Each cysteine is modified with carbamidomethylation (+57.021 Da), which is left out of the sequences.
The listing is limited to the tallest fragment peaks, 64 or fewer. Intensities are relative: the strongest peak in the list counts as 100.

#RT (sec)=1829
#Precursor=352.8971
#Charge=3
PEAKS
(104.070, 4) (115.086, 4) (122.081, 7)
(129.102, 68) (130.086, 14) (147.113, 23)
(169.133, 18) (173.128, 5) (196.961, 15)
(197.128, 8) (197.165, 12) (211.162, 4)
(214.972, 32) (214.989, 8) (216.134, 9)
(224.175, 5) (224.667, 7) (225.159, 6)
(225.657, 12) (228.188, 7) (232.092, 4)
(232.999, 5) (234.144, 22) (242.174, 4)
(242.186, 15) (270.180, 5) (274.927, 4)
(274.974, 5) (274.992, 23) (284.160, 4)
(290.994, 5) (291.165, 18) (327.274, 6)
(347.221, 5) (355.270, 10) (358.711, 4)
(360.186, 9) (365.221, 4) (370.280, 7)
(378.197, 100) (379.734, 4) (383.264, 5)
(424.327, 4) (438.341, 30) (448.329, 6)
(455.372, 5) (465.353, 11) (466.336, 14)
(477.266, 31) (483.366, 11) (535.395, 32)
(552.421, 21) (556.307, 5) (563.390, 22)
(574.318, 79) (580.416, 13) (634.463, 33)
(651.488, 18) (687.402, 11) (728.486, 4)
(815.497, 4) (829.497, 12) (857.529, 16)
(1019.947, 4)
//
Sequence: KLKIPVSGSK, 99%
Mods: none
Formula: C48H89N13O13
Share of listed intensity explained: 62%
Bond coverage: 8 of 9
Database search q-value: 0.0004
Organism: Homo sapiens
Observed mass: 1055.669 Da
Labelled peaks: 147.113: y1; 234.144: y2; 291.165: y3; 378.197: y4; 477.266: y5; 574.318: y6; 687.402: y7; 815.497: y8; 242.186: b2; 370.280: b3; 483.366: b4; 580.416: b5; 129.102: y1-H2O; 130.086: y1-NH3; 216.134: y2-H2O; 360.186: y4-H2O; 556.307: y6-H2O; 224.175: b2-H2O; 225.159: b2-NH3; 465.353: b4-H2O; 466.336: b4-NH3; 563.390: b5-NH3; 455.372: a4; 552.421: a5; 347.221: p-NH3^3+; 169.133: int(PV-CO); 197.128: int(PV); 232.092: int(SGS); 284.160: int(PVS); 355.270: int(LKI)

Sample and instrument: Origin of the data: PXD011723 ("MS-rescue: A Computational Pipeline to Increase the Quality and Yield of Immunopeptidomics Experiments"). Biological source: Homo sapiens. Proteolytic digestion was not part of the sample preparation. Data acquired on Orbitrap Fusion Lumos.